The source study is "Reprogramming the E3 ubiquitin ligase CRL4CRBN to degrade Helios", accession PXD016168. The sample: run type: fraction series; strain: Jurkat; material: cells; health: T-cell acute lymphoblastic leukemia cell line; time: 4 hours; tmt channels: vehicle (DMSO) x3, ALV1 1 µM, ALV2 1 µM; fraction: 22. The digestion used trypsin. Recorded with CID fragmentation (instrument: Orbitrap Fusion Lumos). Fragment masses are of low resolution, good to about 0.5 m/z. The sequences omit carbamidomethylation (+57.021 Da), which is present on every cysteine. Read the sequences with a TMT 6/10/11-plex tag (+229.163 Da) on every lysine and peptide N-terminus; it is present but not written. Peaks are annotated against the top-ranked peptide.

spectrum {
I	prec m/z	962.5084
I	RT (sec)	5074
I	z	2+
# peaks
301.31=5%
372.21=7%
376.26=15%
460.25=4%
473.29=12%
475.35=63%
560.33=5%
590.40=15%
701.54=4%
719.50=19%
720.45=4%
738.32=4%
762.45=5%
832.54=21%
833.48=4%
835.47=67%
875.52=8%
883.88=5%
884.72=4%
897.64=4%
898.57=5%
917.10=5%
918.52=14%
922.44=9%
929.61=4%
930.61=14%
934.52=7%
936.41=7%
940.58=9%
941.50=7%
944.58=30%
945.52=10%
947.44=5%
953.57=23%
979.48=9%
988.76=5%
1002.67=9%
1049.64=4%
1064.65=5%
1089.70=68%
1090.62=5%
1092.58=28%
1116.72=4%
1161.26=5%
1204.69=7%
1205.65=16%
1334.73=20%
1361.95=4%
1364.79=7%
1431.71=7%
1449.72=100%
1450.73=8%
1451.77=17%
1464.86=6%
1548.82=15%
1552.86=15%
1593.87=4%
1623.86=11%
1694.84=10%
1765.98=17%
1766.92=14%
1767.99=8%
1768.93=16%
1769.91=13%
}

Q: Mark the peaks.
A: [(301.31, "b1"), (372.21, "b2"), (376.26, "y1"), (473.29, "b3"), (475.35, "y2"), (560.33, "b4"), (590.40, "y3"), (701.54, "y4-H2O"), (719.50, "y4"), (832.54, "y5"), (833.48, "y5 iso1"), (835.47, "b6"), (922.44, "b7"), (953.57, "precursor-H2O²⁺"), (979.48, "b8"), (1002.67, "y7"), (1064.65, "a9"), (1089.70, "y8"), (1090.62, "y8 iso1"), (1092.58, "b9"), (1204.69, "y9"), (1205.65, "b10"), (1334.73, "b11"), (1364.79, "y10"), (1431.71, "b12-H2O"), (1449.72, "b12"), (1450.73, "b12 iso1"), (1451.77, "y11"), (1548.82, "b13"), (1552.86, "y12"), (1623.86, "y13")]

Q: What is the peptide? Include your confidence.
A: AATSCDSGIIEDVK, very strong

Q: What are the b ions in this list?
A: b1, b2, b3, b4, b6, b7, b8, b9, b10, b11, b12 and b13.